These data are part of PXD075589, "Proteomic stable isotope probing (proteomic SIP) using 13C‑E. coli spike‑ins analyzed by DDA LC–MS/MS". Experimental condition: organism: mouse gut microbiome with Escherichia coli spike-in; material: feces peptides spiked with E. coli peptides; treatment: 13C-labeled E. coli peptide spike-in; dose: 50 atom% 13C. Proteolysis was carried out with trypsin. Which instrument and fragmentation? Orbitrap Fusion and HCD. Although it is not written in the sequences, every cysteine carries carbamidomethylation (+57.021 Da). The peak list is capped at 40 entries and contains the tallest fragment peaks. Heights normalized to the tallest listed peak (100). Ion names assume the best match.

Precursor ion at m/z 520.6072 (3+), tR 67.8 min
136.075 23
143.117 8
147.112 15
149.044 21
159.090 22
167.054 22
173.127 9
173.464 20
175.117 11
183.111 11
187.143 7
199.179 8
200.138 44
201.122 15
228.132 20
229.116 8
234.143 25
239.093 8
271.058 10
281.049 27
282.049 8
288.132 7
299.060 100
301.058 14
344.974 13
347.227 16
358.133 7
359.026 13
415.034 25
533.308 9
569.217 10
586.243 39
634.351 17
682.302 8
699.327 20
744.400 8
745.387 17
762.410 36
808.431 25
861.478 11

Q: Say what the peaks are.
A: {"y1": 147.112, "y2": 234.143, "y3": 347.227, "y4": 533.308, "y5": 634.351, "y6": 762.410, "y7": 861.478, "b2": 229.116, "b5": 586.243, "b6": 699.327, "y6-H2O": 744.400, "y6-NH3": 745.387, "b5-NH3": 569.217, "b6-NH3": 682.302, "a2": 201.122, "internal DQN": 358.133, "W immonium": 159.090}

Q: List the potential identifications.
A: LDDQNLVQTWLSK
Confidence in the match: 0.99

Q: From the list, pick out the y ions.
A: y1, y2, y3, y4, y5, y6 and y7.

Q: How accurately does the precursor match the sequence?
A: The m/z calculates to 520.6070, so the error is +0.4 ppm.

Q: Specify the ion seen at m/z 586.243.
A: That's b5 at m/z 586.243, in other words the first 5 residues (LDDQN), charge 1+.

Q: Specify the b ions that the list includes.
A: b2, b5 and b6.